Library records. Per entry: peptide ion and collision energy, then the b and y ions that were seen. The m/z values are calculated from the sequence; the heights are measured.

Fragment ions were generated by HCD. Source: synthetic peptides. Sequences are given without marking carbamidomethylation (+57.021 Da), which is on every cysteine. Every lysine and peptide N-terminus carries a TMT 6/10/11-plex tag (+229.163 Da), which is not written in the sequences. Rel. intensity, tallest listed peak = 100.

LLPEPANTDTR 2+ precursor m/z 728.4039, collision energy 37
175.119 : 11.0 "y1"
276.167 : 100.0 "y2"
343.254 : 69.0 "b1"
387.691 : 1.0 "y7^2"
391.194 : 1.0 "y3"
456.338 : 37.0 "b2"
682.434 : 10.0 "b4"
774.374 : 13.0 "y7"
850.524 : 1.0 "b6"
1000.469 : 17.0 "y9"
1113.553 : 4.0 "y10"
1180.641 : 3.0 "b9"

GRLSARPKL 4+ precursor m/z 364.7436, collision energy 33
132.102 : 11.5 "y1"
222.150 : 32.8 "b2^2"
248.176 : 3.3 "y4^3"
278.692 : 3.3 "b3^2"
287.192 : 11.5 "b1"
290.854 : 24.6 "b6^3"
293.710 : 8.2 "y3^2"
322.208 : 14.8 "b4^2"
323.205 : 4.9 "b7^3"
357.727 : 19.7 "b5^2"
371.760 : 4.9 "y4^2"
407.279 : 21.3 "y5^2"
435.777 : 3.3 "b6^2"
442.291 : 4.9 "b8^3"
450.795 : 100.0 "y6^2"
484.304 : 13.1 "b7^2"
489.360 : 26.2 "y2"
507.337 : 29.5 "y7^2"
586.413 : 32.8 "y3"
643.409 : 1.6 "b4"

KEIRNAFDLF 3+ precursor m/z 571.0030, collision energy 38
166.086 : 40.0 "y1"
279.170 : 7.5 "y2"
294.218 : 2.5 "b1^2"
358.739 : 10.0 "b2^2"
415.281 : 5.0 "b3^2"
493.332 : 5.0 "b4^2"
550.353 : 5.0 "b5^2"
585.872 : 5.0 "b6^2"
659.406 : 7.5 "b7^2"
716.919 : 100.0 "b8^2"
773.461 : 7.5 "b9^2"

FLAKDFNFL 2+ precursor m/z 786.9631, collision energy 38
279.170 : 3.0 "y2"
377.239 : 42.0 "b1"
459.812 : 12.0 "b4^2"
490.323 : 24.0 "b2"
517.326 : 100.0 "b5^2"
561.360 : 15.0 "b3"
590.860 : 16.0 "b6^2"
647.882 : 61.0 "b7^2"
721.416 : 16.0 "b8^2"
1012.567 : 6.0 "y6"
1033.645 : 3.0 "b5"
1083.604 : 11.0 "y7"
1196.688 : 11.0 "y8"
1294.756 : 2.0 "b7"

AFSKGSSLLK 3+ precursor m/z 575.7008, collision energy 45
301.207 : 75.0 "b1"
376.276 : 100.0 "y1"
448.276 : 32.0 "b2"
489.360 : 44.0 "y2"
518.813 : 17.0 "b6^2"
535.308 : 19.0 "b3"
562.329 : 34.0 "b7^2"
595.897 : 6.0 "y7^2"
602.444 : 19.0 "y3"
618.871 : 17.0 "b8^2"
639.413 : 9.0 "y8^2"
675.413 : 8.0 "b9^2"
689.476 : 16.0 "y4"
712.948 : 8.0 "y9^2"
776.508 : 15.0 "y5"
833.529 : 36.0 "y6"

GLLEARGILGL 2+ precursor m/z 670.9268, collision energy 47
132.102 : 17.0 "y1"
189.123 : 26.0 "y2"
287.192 : 58.0 "b1"
302.207 : 7.0 "y3"
400.276 : 88.0 "b2"
435.274 : 16.0 "b6^2"
463.785 : 10.0 "b7^2"
513.360 : 76.0 "b3"
520.327 : 5.0 "b8^2"
628.414 : 9.0 "y6"
642.402 : 100.0 "b4"
699.451 : 42.0 "y7"
713.440 : 31.0 "b5"
828.494 : 14.0 "y8"
941.578 : 10.0 "y9"

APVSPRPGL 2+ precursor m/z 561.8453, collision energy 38
189.123 : 2.0 "y2"
286.176 : 58.0 "y3"
301.207 : 100.0 "b1"
398.260 : 5.0 "b2"
411.745 : 3.0 "y8^2"
419.261 : 58.0 "b6^2"
442.277 : 1.0 "y4"
496.298 : 3.0 "b8^2"
497.328 : 20.0 "b3"
539.330 : 14.0 "y5"
584.361 : 38.0 "b4"
626.362 : 10.0 "y6"
725.430 : 4.0 "y7"
822.483 : 78.0 "y8"

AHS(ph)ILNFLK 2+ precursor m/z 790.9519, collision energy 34
301.207 : 100.0 "b1"
376.276 : 94.0 "y1"
438.266 : 71.0 "b2"
473.241 : 2.0 "b6^2"
489.360 : 40.0 "y2"
636.428 : 30.0 "y3"
640.852 : 4.0 "y8^2"
750.471 : 49.0 "y4"
831.433 : 3.0 "b5"
863.555 : 41.0 "y5"
945.476 : 2.0 "b6"
976.639 : 21.0 "y6"
1092.544 : 2.0 "b7"
1143.638 : 3.0 "y7"

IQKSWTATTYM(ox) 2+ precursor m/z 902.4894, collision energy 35
166.053 : 54.0 "y1"
329.117 : 55.0 "y2"
343.254 : 37.0 "b1"
430.164 : 6.0 "y3"
471.313 : 18.0 "b2"
531.212 : 4.0 "y4"
551.345 : 40.0 "b5^2"
601.869 : 87.0 "b6^2"
637.387 : 92.0 "b7^2"
687.911 : 100.0 "b8^2"
738.435 : 60.0 "b9^2"
819.966 : 12.0 "b10^2"
828.571 : 13.0 "b3"
915.603 : 11.0 "b4"
1101.682 : 9.0 "b5"
1202.730 : 7.0 "b6"
1273.767 : 9.0 "b7"